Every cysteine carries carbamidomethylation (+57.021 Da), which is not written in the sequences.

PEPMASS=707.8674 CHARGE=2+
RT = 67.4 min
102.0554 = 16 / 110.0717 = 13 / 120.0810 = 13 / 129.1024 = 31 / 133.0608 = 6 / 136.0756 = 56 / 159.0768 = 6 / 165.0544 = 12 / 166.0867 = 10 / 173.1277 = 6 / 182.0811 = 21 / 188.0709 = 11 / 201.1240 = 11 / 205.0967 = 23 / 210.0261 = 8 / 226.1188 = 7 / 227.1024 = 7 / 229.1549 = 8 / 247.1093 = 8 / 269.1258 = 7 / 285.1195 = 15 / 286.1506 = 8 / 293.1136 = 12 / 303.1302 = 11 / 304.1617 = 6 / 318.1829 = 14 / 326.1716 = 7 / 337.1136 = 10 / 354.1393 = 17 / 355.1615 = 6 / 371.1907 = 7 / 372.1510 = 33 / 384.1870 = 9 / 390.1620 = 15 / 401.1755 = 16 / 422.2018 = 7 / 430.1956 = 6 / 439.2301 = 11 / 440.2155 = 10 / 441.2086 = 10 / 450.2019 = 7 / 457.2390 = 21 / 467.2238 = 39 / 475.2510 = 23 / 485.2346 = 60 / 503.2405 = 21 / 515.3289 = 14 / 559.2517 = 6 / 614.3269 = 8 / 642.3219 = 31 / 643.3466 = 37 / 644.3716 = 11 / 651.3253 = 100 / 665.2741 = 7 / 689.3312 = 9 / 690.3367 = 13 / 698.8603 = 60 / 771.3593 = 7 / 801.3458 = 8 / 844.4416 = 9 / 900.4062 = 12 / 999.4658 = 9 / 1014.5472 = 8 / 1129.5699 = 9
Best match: ERDGLAEEVQRL
Certainty: very high, 99%
Lower-ranked matches: none
Modified residues: none
Elemental formula: C58H99N19O22
Error: -0.7 ppm
Taxon: Homo sapiens
Observed mass: 1413.720 Da
Stretches of unproven order: G4-L5, Q10-L12
Explained peaks: 102.0554 = a1, 269.1258 = b2-NH3, 286.1506 = b2, 371.1907 = internal GLAE, 401.1755 = b3, 515.3289 = y4, 614.3269 = a6, 642.3219 = b6, 643.3466 = y11++, 644.3716 = y5, 698.8603 = precursor-H2O++, 771.3593 = b7, 844.4416 = y7, 900.4062 = b8, 999.4658 = b9, 1014.5472 = y9, 1129.5699 = y10

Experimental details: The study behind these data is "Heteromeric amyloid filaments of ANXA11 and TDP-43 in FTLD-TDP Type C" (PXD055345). The sample was prepared from Homo sapiens. Recorded for this sample: material: prefrontal cortex, sarkosyl-insoluble filament extract; clinical group: FTLD-TDP type C; extract: sarkosyl-insoluble, chymotrypsin digest; fraction: 1. Enzyme: chymotrypsin. Instrument: Q Exactive Plus (fragmentation by HCD).